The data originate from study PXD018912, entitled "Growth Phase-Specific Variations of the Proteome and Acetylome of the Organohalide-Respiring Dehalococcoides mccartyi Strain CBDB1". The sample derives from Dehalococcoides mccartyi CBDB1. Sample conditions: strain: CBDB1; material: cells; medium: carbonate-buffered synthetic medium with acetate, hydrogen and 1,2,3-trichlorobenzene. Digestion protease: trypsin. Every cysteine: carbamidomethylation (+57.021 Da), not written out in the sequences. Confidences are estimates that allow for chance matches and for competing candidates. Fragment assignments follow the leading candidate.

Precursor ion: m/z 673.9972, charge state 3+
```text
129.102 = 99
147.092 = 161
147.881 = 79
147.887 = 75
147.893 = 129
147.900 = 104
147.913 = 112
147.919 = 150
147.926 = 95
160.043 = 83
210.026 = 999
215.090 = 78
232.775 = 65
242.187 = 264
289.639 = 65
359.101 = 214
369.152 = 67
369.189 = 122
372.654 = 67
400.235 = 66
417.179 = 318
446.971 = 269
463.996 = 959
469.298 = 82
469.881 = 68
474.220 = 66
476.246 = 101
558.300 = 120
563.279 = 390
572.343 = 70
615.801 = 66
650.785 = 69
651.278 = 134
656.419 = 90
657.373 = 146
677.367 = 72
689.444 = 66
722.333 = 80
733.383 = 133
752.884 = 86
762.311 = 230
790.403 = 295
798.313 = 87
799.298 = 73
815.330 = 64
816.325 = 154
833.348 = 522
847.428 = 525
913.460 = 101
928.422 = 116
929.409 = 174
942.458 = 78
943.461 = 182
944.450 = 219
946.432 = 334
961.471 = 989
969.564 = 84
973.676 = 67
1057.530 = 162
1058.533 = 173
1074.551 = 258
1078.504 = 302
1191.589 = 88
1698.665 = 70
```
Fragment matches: 476.25 = y4; 563.28 = y5; 733.38 = y7; 790.40 = y8; 847.43 = y9; 961.47 = y10; 1074.55 = y11; 762.31 = b7; 833.35 = b8; 946.43 = b9; 943.46 = y10-H2O; 944.45 = y10-NH3; 1057.53 = y11-NH3; 815.33 = b8-H2O; 816.33 = b8-NH3; 928.42 = b9-H2O; 929.41 = b9-NH3; 1058.53 = y11-NH3 M+1
Suggested sequence: LM[+15.9949]NN[+0.9840]GTNALINGGGLSETAR (leaning); or LM[+15.9949]N[+0.9840]NGTNALINGGGLSETAR (doubtful)
Positional isomers that this scan does not fully resolve.
From protein: glutamine synthetase (glnA, A0A916NW37) | Protein positions: 276-295